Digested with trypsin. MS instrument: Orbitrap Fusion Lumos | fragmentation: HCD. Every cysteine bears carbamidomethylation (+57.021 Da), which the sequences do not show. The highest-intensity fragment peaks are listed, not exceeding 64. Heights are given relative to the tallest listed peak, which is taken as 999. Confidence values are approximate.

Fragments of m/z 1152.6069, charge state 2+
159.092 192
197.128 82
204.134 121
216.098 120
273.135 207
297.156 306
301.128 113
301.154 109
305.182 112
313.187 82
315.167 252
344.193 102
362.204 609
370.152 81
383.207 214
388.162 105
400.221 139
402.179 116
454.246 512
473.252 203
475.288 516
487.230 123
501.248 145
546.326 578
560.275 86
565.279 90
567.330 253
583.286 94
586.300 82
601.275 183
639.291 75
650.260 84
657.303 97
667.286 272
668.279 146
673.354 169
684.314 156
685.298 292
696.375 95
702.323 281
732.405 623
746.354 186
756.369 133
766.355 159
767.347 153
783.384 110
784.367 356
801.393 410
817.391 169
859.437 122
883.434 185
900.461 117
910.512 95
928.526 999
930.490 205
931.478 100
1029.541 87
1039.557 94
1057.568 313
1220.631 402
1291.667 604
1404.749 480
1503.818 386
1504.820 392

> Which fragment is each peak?
- y2 +GK, 204.134
- y3 +T, 305.182
- y4 +G, 362.204
- y5 +I, 475.288
- y6 +A, 546.326
- y7 +W, 732.405
- y9 +PV, 928.526
- y10 +E, 1057.568
- y11 +Y, 1220.631
- y12 +A, 1291.667
- y13 +I, 1404.749
- y14 +V, 1503.818
- b3 +VTN, 315.167
- b4 +W, 501.248
- b6 +SN, 702.323
- b7 +V, 801.393
- b8 +V, 900.461
- y4-H2O, 344.193
- y9-H2O, 910.512
- y10-H2O, 1039.557
- b3-H2O, 297.156
- b6-H2O, 684.314
- b6-NH3, 685.298
- b7-H2O, 783.384
- b7-NH3, 784.367
- b8-NH3, 883.434
- a4, 473.252
- PV internal, 197.128
- TN internal, 216.098
- NW-CO internal, 273.135
- NW internal, 301.128
- SNV internal, 301.154
- NVV internal, 313.187
- NWS-H2O internal, 370.152
- PVW internal, 383.207
- NWS internal, 388.162
- SNVV internal, 400.221
- TNW internal, 402.179
- PVWA internal, 454.246
- WSNV internal, 487.230
- PVWAI internal, 567.330
- imm. W, 159.092
- y14 M+1, 1504.820

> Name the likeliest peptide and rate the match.
VTNWSNVVIAYEPVWAIGTGK (99%)

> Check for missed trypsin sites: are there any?
It has none.